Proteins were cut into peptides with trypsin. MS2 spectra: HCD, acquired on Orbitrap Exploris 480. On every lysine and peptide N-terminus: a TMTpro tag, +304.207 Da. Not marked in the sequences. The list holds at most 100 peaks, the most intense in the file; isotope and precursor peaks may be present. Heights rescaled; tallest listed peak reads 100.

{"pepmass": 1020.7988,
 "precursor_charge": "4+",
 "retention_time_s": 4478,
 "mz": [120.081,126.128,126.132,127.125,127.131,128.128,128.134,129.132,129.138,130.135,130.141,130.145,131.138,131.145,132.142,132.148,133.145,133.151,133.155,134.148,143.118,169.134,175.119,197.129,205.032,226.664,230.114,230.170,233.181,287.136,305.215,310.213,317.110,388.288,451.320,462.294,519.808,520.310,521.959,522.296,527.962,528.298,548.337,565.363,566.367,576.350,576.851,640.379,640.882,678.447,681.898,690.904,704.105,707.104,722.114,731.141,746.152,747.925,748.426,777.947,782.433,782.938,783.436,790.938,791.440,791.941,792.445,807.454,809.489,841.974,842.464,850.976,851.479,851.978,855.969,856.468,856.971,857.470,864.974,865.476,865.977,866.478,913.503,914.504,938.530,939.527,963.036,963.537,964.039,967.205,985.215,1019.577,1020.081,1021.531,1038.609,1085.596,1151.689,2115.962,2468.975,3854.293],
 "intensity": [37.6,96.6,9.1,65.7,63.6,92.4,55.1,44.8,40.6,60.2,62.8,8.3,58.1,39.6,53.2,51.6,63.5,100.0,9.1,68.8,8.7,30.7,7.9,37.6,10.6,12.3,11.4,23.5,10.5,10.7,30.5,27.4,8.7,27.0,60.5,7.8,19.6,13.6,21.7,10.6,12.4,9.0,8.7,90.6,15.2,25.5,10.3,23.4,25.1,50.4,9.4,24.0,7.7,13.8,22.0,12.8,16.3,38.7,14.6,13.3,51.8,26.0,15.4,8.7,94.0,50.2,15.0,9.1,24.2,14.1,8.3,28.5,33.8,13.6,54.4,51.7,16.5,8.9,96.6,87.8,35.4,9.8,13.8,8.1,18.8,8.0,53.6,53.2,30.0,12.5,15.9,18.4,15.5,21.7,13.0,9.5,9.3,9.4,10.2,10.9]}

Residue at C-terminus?
Lysine, symbol K.

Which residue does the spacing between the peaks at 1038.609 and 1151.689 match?
The observed gap, 113.080, agrees with the residue mass of leucine or isoleucine (L/I), 113.084.

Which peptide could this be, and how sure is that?
GKEDLQTNSFPVLLTQGLESNDFEMLNK
Probability correct: 0.99

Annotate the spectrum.
reporter at 133.151, reporter at 126.128, b10 2+ at 864.974, b9 2+ at 791.440, reporter at 128.128, y2 at 565.363, b10 2+ 13C at 865.476, reporter at 134.148, reporter at 127.125, reporter at 127.131, reporter at 133.145, reporter at 130.141, y1 at 451.320, reporter at 130.135, reporter at 131.138, reporter at 128.134, b10-H2O 2+ at 855.969, b12 2+ at 963.036, reporter at 132.142, b12 2+ 13C at 963.537, b9-H2O 2+ at 782.433, b10-H2O 2+ 13C at 856.468, reporter at 132.148, y3 at 678.447, b9 2+ 13C at 791.941, reporter at 129.132, reporter at 129.138, reporter at 131.145, b8 2+ at 747.925, internal PV at 197.129, imm. F at 120.081, b10 2+ 13C2 at 865.977, internal PV-CO at 169.134, intact tag at 305.215, b12 2+ 13C2 at 964.039, internal PVL at 310.213, b9-H2O 2+ 13C at 782.938, b5 2+ at 576.350, b6 2+ 13C at 640.882, y4 at 809.489, b7 2+ at 690.904, b6 2+ at 640.379, b4 2+ at 519.808, y5 at 938.530, b10-H2O 2+ 13C2 at 856.971, b9-H2O 2+ 13C2 at 783.436, y2 13C at 566.367, b9 2+ 13C2 at 792.445, b8 2+ 13C at 748.426, b11 2+ at 913.503, b4 2+ 13C at 520.310, b4 at 1038.609, internal QT at 230.114, internal TQG at 287.136, b5 2+ 13C at 576.851, b10 2+ 13C3 at 866.478, y6 at 1085.596, b7-H2O 2+ at 681.898, b5 at 1151.689, reporter at 133.155, reporter at 126.132, b10-H2O 2+ 13C3 at 857.470, internal SND at 317.110, y2-NH3 at 548.337, reporter at 130.145, y5 13C at 939.527, b3 2+ at 462.294